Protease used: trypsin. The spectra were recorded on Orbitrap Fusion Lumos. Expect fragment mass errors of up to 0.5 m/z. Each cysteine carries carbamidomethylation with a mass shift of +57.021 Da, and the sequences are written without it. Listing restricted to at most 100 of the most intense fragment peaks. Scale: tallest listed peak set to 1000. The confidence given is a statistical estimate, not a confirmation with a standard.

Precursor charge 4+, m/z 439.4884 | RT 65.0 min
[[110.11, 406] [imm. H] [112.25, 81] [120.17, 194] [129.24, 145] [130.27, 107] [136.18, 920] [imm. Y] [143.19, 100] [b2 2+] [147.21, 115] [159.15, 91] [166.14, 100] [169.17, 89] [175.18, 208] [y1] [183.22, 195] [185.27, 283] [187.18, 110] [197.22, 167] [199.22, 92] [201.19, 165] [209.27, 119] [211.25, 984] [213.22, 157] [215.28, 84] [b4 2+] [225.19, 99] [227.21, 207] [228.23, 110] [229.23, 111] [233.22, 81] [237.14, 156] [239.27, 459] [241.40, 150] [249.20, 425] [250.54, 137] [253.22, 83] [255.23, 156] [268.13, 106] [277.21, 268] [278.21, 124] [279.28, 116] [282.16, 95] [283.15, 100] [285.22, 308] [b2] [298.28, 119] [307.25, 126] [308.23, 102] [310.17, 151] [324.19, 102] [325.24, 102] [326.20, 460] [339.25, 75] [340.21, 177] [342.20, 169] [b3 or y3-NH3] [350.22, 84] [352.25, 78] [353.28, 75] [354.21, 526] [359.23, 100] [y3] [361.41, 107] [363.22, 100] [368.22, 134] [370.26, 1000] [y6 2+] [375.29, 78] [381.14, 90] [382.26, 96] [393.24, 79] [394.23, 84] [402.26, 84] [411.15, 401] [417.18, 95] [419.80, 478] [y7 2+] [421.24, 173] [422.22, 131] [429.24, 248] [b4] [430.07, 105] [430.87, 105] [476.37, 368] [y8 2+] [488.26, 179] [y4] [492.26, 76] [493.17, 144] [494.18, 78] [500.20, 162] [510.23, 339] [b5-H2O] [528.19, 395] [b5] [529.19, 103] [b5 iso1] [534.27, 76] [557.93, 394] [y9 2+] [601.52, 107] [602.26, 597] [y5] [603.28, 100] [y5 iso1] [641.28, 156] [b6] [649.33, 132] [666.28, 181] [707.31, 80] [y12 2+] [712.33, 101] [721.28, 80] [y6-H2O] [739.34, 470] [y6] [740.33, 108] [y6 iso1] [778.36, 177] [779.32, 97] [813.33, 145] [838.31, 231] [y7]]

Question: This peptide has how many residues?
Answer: The peptide has 15 residues.

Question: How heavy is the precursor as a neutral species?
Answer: Taking the proton mass 1.00728 off the m/z and then multiplying by 4 gives 1753.924 Da.

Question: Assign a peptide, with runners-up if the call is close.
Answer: FHGSVLYLVHNEALR, 99%

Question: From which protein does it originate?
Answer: Uncharacterized protein (SPN3US_0233, G5DEX6), residues 65 to 79.

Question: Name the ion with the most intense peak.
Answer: For m/z 370.26, the assignment is y6 2+: the last 6 residues (HNEALR), charge 2+.